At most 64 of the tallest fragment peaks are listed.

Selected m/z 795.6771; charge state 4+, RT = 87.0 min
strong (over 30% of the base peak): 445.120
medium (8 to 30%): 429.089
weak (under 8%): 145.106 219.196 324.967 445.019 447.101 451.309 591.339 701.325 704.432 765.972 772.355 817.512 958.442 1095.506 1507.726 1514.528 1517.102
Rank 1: [iTRAQ8plex]-TANLLAEGLSLVVSPDSIHSVAPENEGR, fairly confident, 90%
Elemental formula: C130[13C]7H227N38[15N]O47; Bond coverage: 8 of 27; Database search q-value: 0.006; Order not shown by the fragments: T1-N3, A6-S14, P15-I18, S20-V21, P23-R28
Matched peaks:
| m/z | ion |
|---|---|
| 701.325 | y6 |
| 772.355 | y7 |
| 958.442 | y9 |
| 1095.506 | y10 |
| 1507.726 | y14 |
| 591.339 | b3 |
| 704.432 | b4 |
| 817.512 | b5 |

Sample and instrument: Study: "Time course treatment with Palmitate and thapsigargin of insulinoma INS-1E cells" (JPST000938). Sample from Rattus rattus. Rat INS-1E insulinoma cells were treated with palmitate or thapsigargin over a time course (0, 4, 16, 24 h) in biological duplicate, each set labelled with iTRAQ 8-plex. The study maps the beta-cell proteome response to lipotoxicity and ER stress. Conditions of this sample: material: INS-1E insulinoma cells; strain: INS-1E. The peptides come from proteins digested with trypsin. Spectra were recorded on LTQ Orbitrap Velos using HCD fragmentation.